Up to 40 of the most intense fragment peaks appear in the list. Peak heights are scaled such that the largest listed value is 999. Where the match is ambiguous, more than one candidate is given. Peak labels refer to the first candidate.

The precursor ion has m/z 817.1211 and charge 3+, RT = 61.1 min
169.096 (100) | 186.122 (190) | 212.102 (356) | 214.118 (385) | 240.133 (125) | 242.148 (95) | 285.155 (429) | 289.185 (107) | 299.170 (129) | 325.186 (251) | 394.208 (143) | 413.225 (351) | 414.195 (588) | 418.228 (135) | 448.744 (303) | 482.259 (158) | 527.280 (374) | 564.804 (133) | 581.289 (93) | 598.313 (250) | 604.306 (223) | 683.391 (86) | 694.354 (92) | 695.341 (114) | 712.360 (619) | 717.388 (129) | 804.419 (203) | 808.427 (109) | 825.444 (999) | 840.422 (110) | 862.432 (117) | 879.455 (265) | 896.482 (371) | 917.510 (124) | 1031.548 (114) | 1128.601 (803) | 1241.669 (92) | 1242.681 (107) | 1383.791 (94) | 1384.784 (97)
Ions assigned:
y3 +AAK 289.185
y4 +E 418.228
y5 +W 604.306
y6 +L 717.388
y7 +S 804.419
y8 +L 917.510
y9 +N 1031.548
y10 +P 1128.601
y10^2 564.804
b2 +[+57.0215]-LN 285.155
b3 +E 414.195
b4 +I 527.280
b5 +A 598.313
b6 +N 712.360
b7 +L 825.444
b8 +A 896.482
b5-17 581.289
b6-18 694.354
b6-17 695.341
b8-17 879.455
int(VN-28) 186.122
int(PN) 212.102
int(VN) 214.118
int(IAN) 299.170
int(IPN) 325.186
Peptide matches:
1. [+57.0215]-LNEIANLAVNVIPNLSLWEAAK (moderate, 75%)

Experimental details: The protease here was trypsin. Tandem mass spectra were obtained by HCD.